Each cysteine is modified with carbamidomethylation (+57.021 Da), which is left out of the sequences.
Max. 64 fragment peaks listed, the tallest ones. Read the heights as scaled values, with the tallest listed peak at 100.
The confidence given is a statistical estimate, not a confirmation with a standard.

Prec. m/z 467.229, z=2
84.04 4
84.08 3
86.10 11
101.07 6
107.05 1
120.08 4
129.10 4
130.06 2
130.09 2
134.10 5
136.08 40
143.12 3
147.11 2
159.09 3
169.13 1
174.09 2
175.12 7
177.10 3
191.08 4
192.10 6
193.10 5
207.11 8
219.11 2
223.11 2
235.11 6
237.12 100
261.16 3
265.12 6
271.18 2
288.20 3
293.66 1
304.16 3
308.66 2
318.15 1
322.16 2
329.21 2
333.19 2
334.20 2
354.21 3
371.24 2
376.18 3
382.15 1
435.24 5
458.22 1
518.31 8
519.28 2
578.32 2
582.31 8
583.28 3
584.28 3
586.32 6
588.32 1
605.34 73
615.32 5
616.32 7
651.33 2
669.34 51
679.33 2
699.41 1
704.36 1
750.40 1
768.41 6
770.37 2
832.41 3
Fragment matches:
175.12	y1
288.20	y2
435.24	y3
582.31	y4
669.34	y5
832.41	y6
265.12	b2
271.18	y2-17
371.24	y3-64
518.31	y4-64
605.34	y5-64
651.33	y5-18
768.41	y6-64
237.12	a2
458.22	precursor-18(2+)
207.11	int(SF-28)
235.11	int(SF)
382.15	int(SFM(+15.99))
86.10	imm. L/I
120.08	imm. F
136.08	imm. Y
Best candidate: TYSFM(+15.99)IR
How sure: secure, 99%
Theoretical neutral mass: 932.4426 Da; Explained intensity: 74%; Backbone bonds with an ion: 6 of 6; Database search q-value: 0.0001; Stretches of unproven order: none

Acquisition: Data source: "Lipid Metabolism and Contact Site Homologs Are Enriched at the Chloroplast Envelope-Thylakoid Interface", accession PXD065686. Sample origin: Lathyrus oleraceus. Experimental condition: material: chloroplast membrane fraction; extract: sucrose gradient membrane fraction, in-gel tryptic digest. Proteolysis: trypsin. Data were collected on Orbitrap Eclipse.